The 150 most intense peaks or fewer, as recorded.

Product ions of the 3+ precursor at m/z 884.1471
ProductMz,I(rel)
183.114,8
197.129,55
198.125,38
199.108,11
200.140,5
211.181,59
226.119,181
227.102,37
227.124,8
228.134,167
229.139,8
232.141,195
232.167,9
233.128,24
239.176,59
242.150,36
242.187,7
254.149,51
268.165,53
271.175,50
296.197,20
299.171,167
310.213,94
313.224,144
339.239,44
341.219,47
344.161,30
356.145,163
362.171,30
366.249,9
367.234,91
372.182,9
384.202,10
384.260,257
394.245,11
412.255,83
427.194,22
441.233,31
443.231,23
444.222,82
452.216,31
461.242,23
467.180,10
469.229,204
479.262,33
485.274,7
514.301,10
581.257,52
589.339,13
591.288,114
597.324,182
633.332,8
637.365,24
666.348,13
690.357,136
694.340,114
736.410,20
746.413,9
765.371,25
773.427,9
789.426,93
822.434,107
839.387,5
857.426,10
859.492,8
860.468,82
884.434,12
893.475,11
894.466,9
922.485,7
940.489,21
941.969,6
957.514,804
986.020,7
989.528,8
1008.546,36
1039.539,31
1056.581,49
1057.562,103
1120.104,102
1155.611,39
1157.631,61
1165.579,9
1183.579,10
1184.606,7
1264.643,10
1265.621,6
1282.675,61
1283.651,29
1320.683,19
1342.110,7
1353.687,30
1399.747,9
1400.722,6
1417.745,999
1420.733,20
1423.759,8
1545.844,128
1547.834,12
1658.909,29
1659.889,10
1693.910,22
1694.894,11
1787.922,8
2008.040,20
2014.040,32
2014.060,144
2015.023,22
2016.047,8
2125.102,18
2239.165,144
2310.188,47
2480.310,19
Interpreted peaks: y_2 +GR at 232.14; y_4 +PD at 444.22; y_5 +F at 591.29; y_6 +V at 690.36; y_7 +V at 789.43; y_8 +A at 860.47; y_9 +P at 957.51; y_9^2 at 479.26; y_10 +V at 1056.58; y_11 +T at 1157.63; y_12 +Y at 1320.68; y_13 +P at 1417.75; y_14 +K at 1545.84; y_14^2 at 773.43; y_15 +L at 1658.91; y_18 +PEE at 2014.06; y_20 +PQ at 2239.17; y_20^2 at 1120.10; y_21 +A at 2310.19; y_21^2 at 1155.61; y_23 +GL at 2480.31; b_3 +GLG at 228.13; b_4 +L at 341.22; b_5 +A at 412.26; b_7 +PQ at 637.37; b_16 at 1693.91; y_4-17 at 427.19; y_9-17 at 940.49; y_13-18 at 1399.75; y_13-17 at 1400.72; y_19-17 at 2125.10; b_5-18 at 394.25; a_3 at 200.14; a_4 at 313.22; a_5 at 384.26; internal-VP at 197.13; internal-PQ-28 at 198.13; internal-PE-28 at 199.11; internal-PQ at 226.12; internal-PE at 227.10; internal-GLA at 242.15; internal-LK at 242.19; internal-VPA at 268.17; internal-LKP at 339.24; internal-PYT-18 at 344.16; internal-PEE at 356.15; internal-PYT at 362.17; internal-VPAV at 367.23; internal-PQPE at 452.22; internal-PYTV at 461.24; internal-PEEL at 469.23; internal-PAVVF at 514.30; internal-PQPEE at 581.26; internal-PEELK at 597.32; internal-PQPEEL at 694.34; internal-PQ M+1 at 227.12; b_3 M+1 at 229.14
Candidate peptides:
- GLGLAPQPEELKPYTVPAVVFPDGR (confidence 0.99)
Calculated monoisotopic mass: 2649.4166 Da | Mass error: +1.1 ppm | Backbone bonds with an ion: 18 of 24 | Source protein: Uncharacterized protein (BJF96_g6527, A0A2J8EW78) | Protein positions: 54-78 | Residues whose order the peaks leave open: G1-L2, P6-Q7, P8-E10, P22-D23, G24-R25

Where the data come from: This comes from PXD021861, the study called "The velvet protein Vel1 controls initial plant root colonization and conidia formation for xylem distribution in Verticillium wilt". The material is from Verticillium dahliae JR2. Experimental condition: strain: JR2; material: mycelium; medium: potato dextrose medium; time: 72 h growth; extract: GFP-Trap affinity pull-down. Enzyme: trypsin. The data come from Q Exactive HF. Where isotope peaks gave a fragment's charge, it was converted to its singly charged m/z.